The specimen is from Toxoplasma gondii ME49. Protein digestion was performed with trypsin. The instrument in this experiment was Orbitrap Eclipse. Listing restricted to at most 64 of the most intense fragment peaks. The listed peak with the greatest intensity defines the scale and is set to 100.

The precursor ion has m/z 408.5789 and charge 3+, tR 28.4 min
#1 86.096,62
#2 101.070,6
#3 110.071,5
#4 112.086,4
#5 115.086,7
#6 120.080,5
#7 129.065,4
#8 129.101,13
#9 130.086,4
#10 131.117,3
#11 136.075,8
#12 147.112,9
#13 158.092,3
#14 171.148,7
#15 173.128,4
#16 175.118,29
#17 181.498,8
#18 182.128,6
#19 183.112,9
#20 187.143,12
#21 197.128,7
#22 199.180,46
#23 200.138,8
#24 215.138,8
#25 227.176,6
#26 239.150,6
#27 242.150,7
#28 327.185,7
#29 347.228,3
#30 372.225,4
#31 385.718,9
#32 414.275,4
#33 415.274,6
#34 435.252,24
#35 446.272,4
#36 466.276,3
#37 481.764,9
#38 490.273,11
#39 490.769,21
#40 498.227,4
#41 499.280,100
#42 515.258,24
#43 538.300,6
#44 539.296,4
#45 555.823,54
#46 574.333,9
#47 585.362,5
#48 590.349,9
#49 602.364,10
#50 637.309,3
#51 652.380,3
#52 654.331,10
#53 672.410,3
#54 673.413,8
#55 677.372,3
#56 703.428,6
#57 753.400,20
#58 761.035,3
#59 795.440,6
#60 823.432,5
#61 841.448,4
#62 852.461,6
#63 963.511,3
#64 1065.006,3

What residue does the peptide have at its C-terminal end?
R = arginine.

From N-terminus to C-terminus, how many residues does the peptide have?
It contains 10 residues.

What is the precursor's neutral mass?
It is 1222.715 Da, since (m/z − 1.00728) × 3 gives that value.

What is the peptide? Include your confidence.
{"LLQVVRPNER": "very high, 99%"}

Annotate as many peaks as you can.
y1: 175.12
y4: 515.26
y6++: 385.72
y7++: 435.25
y8++: 499.28
y9++: 555.82
b2: 227.18
y1-NH3: 158.09
y4-NH3: 498.23
y5-NH3: 654.33
y6-NH3: 753.40
y8-H2O++: 490.27
y8-NH3++: 490.77
a2: 199.18
LQ internal: 242.15
imm L/I: 86.10
imm Q: 101.07
imm R-NH3: 112.09

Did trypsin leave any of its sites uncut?
Missed cleavages: none.

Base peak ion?
The peak at m/z 499.280 is y8++: the last 8 residues (QVVRPNER), charge 2+.